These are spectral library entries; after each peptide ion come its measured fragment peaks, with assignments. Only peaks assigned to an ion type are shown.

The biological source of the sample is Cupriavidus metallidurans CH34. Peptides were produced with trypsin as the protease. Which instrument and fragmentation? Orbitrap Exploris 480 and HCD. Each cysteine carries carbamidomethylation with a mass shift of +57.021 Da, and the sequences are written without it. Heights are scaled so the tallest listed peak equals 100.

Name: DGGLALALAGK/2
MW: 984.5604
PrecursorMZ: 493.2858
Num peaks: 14
129.102 59 y1-H2O
130.087 13 y1-NH3
145.060 10 a2
147.113 16 y1
173.056 50 b2
204.134 33 y2
228.134 14 int(GGL)
230.077 100 b3
256.165 26 int(ALA)
275.170 54 y3
388.251 20 y4
459.294 22 y5
572.378 35 y6
643.414 64 y7
ID confidence: firm, 99%

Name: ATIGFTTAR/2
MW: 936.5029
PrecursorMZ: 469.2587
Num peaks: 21
112.087 4 imm(R-NH3)
120.081 52 imm(F)
143.118 15 int(IG-CO)
145.097 21 a2
155.081 17 b2-H2O
158.093 8 y1-NH3
171.112 10 int(IG)
173.092 23 b2
175.119 33 y1
187.144 15 int(TI-CO)
197.129 7 int(TI-H2O)
215.138 5 int(TI)
229.129 4 y2-NH3
268.165 8 b3-H2O
330.179 4 y3-NH3
347.201 6 y3
448.254 18 y4
595.322 22 y5
634.330 4 y6-H2O
652.341 100 y6
765.425 31 y7
ID confidence: firm, 99%

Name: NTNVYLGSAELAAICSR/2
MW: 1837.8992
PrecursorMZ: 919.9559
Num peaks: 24
175.119 28 y1
186.123 13 int(NV-CO)
188.102 6 a2
198.087 6 b2-H2O
214.119 10 int(NV)
216.098 76 b2
312.130 6 b3-H2O
330.141 28 b3
377.181 5 int(NVY)
411.193 7 b4-H2O
412.186 6 b4-NH3
422.182 8 y3
429.207 23 b4
535.270 9 y4
606.302 11 y5
677.340 14 y6
745.361 6 b7-NH3
790.426 12 y7
990.501 16 y9
1077.545 22 y10
1134.554 100 y11
1247.637 43 y12
1410.703 67 y13
1509.782 10 y14
ID confidence: firm, 99%